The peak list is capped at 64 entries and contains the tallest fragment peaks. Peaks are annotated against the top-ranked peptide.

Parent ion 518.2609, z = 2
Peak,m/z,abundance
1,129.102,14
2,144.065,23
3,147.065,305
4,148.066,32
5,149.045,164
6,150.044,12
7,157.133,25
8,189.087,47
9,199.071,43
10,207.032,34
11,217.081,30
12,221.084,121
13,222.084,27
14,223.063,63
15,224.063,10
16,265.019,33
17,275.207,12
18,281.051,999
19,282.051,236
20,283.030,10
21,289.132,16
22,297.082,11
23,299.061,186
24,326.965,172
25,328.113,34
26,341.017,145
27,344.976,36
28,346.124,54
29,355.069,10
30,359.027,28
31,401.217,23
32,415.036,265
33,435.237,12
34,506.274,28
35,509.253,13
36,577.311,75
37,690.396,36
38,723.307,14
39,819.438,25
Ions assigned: 577.311: y5; 346.124: b3; 189.087: a2; 199.071: b2-H2O; 690.396: y6; 328.113: b3-H2O; 217.081: b2; 506.274: y4; 819.438: y7; 401.217: y7-H2O^2+; 129.102: y1-H2O; 509.253: precursor-H2O^2+; 275.207: y2; 435.237: y3
Leading candidate: DTELAAC(cam)KK, probable
Modified residues: carbamidomethylation on C7
Chemical formula: C42H74N12O16S
Mass error: +0.6 ppm
Explained intensity: 13%
Bonds covered: 6 of 8
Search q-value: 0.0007
Observed mass: 1034.507 Da
Stretches of unproven order: D1-T2

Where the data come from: Experimental condition: material: biological traces on historical clothing; extract: SDS-PAGE single band, trypsin digest. Proteins were digested with trypsin. Analysis was carried out on Orbitrap Astral.